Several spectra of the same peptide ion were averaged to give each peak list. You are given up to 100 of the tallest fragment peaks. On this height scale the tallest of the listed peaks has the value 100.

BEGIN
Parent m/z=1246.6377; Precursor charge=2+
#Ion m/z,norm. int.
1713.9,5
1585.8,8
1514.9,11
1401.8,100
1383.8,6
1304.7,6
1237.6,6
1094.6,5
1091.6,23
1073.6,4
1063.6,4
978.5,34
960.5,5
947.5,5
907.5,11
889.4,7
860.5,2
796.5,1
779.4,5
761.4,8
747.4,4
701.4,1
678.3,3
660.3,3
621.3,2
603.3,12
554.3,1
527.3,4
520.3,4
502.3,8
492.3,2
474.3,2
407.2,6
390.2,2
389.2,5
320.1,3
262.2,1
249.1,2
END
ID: Q(pyro)HASLTGTQALPPLFSLGYHQSR 0.99
PTMs: cyclisation to pyroglutamate on Q1
Formula: C112H170N32O33
Matched intensity: 98%
Peak annotations: 1401.8 y12+; 978.5 b10+; 1091.6 b11+; 603.3 b6-H2O+; 1514.9 y13+; 907.5 b9+; 761.4 b8-H2O+; 1585.8 y14+; 502.3 b5-H2O+; 889.4 b9-H2O+; 1304.7 y11+; 1237.6 p-H2O++; 407.2 b4+; 1383.8 y12-H2O+; 947.5 y8+; 960.5 b10-H2O+; 779.4 b8+; 389.2 b4-H2O+; 1713.9 y15+; 1094.6 y9+; 1073.6 b11-H2O+; 520.3 b5+; 747.4 y6+; 1063.6 a11+; 527.3 y4+; 678.3 b7+; 320.1 b3+; 660.3 b7-H2O+; 621.3 b6+; 860.5 y7+; 492.3 a5+; 249.1 b2+; 262.2 y2+

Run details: In terms of species, the sample is from Rattus norvegicus. Fragmentation was carried out by CID. Low-resolution MS/MS; allow 0.5 m/z on fragment masses.